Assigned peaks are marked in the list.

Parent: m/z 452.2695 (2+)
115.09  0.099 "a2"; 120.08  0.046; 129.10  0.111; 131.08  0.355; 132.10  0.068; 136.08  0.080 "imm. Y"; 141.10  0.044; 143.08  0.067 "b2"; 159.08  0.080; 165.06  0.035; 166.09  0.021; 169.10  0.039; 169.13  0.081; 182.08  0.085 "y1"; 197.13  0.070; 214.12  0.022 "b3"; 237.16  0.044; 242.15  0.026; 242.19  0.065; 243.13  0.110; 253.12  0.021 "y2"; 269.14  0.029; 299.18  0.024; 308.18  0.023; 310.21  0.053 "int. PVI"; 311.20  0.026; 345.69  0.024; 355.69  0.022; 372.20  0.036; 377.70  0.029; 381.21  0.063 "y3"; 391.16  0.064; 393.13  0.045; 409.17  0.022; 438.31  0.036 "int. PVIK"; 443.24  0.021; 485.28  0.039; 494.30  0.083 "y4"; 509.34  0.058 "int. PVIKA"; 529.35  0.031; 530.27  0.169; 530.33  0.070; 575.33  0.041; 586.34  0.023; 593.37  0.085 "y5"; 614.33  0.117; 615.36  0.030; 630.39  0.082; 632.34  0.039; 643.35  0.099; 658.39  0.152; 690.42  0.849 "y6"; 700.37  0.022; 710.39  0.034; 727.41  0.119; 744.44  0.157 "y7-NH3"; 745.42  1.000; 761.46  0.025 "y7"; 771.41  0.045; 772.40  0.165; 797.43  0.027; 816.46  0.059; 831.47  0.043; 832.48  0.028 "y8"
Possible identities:
* AAAPVIKAY - 99%
Modified residues: none
Chemical formula: C43H70N10O11
Theoretical neutral mass: 902.5226 Da
Error: +2.1 ppm
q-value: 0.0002
Source protein: ATP-dependent (S)-NAD(P)H-hydrate dehydratase (NAXD, Q8IW45)
Organism: Homo sapiens
Neutral mass: 902.524 Da

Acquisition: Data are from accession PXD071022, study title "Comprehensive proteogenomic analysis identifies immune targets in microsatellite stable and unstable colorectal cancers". Organism of origin: Homo sapiens. There was no protease digestion in this experiment. Measured on Orbitrap Ascend.